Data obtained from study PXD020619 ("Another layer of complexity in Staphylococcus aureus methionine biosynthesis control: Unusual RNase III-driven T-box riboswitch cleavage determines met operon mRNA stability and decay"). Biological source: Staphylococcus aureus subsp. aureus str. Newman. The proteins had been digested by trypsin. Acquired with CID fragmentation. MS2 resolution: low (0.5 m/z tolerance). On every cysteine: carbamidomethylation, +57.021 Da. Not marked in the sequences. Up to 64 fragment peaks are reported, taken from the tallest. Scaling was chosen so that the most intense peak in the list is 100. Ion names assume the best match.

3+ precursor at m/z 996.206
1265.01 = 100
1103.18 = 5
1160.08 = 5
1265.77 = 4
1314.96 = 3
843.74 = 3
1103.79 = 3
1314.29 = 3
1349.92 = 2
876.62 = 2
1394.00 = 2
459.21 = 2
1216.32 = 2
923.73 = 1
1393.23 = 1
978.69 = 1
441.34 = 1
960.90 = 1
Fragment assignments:
y19++: 1103.18
y20++: 1160.08
y22++: 1265.01
y22+++: 843.74
y23++: 1314.29
y23+++: 876.62
y24++: 1349.92
b5: 459.21
Best candidate: SNSAVPIISESELQTITAEPWLEISK[+8.0142]K[+8.0142], highly likely, 90%
Formula: C120[13C]12H216N28[15N]4O45 | Share of listed intensity explained: 86% | Bonds covered: 5 of 26 | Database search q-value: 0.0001 | Neutral mass: 2985.596 Da